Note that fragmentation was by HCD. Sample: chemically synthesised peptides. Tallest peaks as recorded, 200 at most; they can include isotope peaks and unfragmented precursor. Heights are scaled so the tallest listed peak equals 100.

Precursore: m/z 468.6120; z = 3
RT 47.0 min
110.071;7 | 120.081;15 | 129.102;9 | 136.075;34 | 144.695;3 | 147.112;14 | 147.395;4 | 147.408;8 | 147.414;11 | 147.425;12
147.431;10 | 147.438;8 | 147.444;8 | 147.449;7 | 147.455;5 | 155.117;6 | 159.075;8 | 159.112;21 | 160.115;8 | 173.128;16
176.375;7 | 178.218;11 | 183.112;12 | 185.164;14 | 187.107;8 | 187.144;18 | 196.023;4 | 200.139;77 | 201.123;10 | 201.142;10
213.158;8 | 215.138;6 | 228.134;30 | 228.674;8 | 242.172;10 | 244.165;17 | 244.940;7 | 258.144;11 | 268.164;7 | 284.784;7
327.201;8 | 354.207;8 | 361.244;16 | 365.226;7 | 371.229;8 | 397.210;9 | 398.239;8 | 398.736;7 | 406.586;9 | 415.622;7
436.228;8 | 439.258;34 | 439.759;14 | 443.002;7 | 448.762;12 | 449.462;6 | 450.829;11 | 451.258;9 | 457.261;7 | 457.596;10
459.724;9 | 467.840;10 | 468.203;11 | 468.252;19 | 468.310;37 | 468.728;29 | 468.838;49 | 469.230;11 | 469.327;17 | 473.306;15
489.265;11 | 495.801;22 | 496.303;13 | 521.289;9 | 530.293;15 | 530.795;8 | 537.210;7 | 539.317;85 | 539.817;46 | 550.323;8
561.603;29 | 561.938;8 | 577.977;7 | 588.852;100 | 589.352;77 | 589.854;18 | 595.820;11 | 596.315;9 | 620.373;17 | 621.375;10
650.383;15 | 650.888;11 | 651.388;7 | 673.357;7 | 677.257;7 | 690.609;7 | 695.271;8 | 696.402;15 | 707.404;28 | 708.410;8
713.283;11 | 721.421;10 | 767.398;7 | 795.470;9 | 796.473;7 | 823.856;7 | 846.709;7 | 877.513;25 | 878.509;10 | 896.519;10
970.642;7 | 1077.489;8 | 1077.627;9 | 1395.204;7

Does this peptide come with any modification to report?
Negative.

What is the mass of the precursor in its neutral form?
1402.814 Da, obtained as 3 × (m/z − 1.00728).

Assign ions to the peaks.
y(1)+ +K = 147.112, y(2)+ +P = 244.165, y(4)+ +TK = 473.306, y(5)+ +F = 620.373, y(6)+ +S = 707.404, y(6)++ = 354.207, y(8)+ +GL = 877.513, y(8)++ = 439.258, y(9)++ +L = 495.801, y(10)+ +S = 1077.627, y(10)++ = 539.317, y(11)++ +V = 588.852, b(2)+ +NL = 228.134, b(3)+ +V = 327.201, y(1)-H2O+ = 129.102, b(4)-NH3+ = 397.210, a(2)+ = 200.139, int. VS-CO = 159.112, int. SL-CO = 173.128, int. SL-H2O = 183.112, int. LV-CO = 185.164, int. VS = 187.107, int. SL = 201.123, int. LV = 213.158, int. SLG = 258.144, int. SLGL = 371.229, F immonium = 120.081, a(2)+ iso1 = 201.142, y(8)++ iso1 = 439.759, y(9)++ iso1 = 496.303, y(10)++ iso1 = 539.817, y(11)++ iso1 = 589.352, y(11)++ iso2 = 589.854, y(5)+ iso1 = 621.375, y(6)+ iso1 = 708.410, y(8)+ iso1 = 878.509

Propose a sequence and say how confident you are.
NLVSLGLSFTKPK
Posterior probability: 99%

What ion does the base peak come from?
The ion observed at m/z 588.852 is y(11)++. It represents the last 11 residues (VSLGLSFTKPK), charge 2+.

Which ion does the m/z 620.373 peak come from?
m/z: 620.373 | Ion: y(5)+ | Description: the last 5 residues (FTKPK), charge 1+